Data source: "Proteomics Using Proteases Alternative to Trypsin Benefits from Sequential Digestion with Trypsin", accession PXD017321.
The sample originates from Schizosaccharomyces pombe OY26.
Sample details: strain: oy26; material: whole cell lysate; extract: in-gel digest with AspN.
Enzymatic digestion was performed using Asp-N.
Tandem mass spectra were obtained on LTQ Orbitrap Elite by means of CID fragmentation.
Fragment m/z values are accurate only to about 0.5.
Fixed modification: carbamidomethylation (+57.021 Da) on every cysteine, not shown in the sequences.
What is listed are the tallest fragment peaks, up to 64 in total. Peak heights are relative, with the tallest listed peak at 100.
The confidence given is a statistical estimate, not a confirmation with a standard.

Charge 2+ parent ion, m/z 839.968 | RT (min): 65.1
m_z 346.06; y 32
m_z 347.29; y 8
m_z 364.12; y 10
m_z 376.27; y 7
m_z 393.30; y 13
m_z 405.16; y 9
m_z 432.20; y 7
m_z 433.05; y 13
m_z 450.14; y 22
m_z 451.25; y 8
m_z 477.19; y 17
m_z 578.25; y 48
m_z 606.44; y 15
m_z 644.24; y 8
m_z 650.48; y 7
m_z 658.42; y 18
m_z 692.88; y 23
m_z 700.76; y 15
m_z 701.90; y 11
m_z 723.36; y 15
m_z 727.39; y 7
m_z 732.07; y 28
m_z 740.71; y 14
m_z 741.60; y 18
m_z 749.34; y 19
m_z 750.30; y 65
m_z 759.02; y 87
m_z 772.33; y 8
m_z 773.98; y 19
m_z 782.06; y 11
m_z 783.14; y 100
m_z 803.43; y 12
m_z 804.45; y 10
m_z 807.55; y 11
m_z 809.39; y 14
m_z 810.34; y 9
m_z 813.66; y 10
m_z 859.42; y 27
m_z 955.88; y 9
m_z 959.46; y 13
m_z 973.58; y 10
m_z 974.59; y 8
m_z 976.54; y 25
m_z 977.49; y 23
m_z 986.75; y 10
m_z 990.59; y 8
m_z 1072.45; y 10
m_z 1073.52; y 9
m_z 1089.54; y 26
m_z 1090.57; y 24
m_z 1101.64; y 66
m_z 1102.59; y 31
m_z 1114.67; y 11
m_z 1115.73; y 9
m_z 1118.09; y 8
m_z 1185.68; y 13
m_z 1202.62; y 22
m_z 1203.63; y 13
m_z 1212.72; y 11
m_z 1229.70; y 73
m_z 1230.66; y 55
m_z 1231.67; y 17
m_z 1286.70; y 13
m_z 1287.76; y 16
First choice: DTFIILRGGKKGPNY (99%)
Calculated mass: 1677.9202 Da | Backbone bonds with an ion: 10 of 14 | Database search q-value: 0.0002 | Protein: Phospho-2-dehydro-3-deoxyheptonate aldolase, tyrosine-inhibited (aro4, Q9UT09) | Position in protein: 240-254 | Species: Schizosaccharomyces pombe | Precursor neutral mass: 1677.921 Da | Residues the ladder does not order: D1-T2, P13-Y15
Interpreted peaks:
b11 1229.70
b10 1101.64
b11 M+1 1230.66
y5 578.25
b3-H2O 346.06
b10 M+1 1102.59
y13++ 732.07
b7 859.42
y10 1089.54
y9 976.54
y11 1202.62
y4 450.14
y12++ 658.42
b4 477.19
y9-NH3 959.46
y11 M+1 1203.63
b12 1286.70
y11-NH3 1185.68
b11-NH3 1212.72
b3 364.12
b9 973.58
y4 M+1 451.25
y4-H2O 432.20
y3-NH3 376.27